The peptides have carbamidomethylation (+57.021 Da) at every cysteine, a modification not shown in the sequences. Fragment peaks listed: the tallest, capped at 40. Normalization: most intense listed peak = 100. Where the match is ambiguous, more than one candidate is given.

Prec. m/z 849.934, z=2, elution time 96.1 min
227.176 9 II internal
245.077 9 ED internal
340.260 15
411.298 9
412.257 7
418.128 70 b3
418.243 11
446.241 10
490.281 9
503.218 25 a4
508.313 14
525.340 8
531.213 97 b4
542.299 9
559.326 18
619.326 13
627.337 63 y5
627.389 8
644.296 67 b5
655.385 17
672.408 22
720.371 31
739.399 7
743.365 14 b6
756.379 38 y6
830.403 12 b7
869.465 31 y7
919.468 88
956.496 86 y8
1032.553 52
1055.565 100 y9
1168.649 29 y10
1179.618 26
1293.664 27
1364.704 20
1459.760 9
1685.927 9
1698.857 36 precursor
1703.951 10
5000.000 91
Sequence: [+42.0106]-MEDIIVSLEPAFHR (confidence 0.99)
Molecular formula: C76H119N19O23S
Calculated monoisotopic mass: 1697.8447 Da
Explained intensity: 56%
Cleavages seen: 7 of 13
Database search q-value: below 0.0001
Precursor neutral mass: 1697.853 Da
Stretches of unproven order: M1-D3, P10-R14

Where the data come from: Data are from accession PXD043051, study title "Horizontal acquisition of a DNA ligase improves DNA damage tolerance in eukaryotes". The sample comes from Adineta vaga. The sample was digested using trypsin. Instrument = timsTOF Pro.